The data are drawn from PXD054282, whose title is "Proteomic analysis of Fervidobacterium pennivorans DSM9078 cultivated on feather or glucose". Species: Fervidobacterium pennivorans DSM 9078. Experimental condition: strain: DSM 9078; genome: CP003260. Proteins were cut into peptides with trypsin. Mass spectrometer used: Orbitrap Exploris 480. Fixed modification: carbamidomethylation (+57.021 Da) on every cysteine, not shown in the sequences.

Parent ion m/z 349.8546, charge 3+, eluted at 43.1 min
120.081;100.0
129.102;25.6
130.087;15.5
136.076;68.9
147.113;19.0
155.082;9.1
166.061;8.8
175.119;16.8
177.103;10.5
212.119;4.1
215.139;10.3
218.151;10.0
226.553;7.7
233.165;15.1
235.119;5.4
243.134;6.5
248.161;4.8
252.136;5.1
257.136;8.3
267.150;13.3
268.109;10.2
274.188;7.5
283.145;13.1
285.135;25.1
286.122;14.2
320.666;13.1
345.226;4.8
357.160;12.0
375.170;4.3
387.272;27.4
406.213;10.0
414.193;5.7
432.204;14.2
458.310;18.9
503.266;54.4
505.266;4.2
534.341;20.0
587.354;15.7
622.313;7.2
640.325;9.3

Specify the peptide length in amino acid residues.
Peptide length = 9 residues.

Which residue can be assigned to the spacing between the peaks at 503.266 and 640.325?
The residue matching the gap of 137.059 is histidine (H), residue mass 137.059.

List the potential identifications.
1) LFFHPGMAK, almost certain, 99%

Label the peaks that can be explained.
ion	m/z
imm(F)	120.081
y1-H2O	129.102
y1-NH3	130.087
y1	147.113
y2	218.151
a2	233.165
y5(2+)	252.136
int PGM	286.122
y6(2+)	320.666
int PGMA	357.160
y4	406.213
int FFH	432.204
y5	503.266
y6	640.325

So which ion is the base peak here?
The identity of the m/z 120.081 peak is imm(F): the immonium ion of phenylalanine.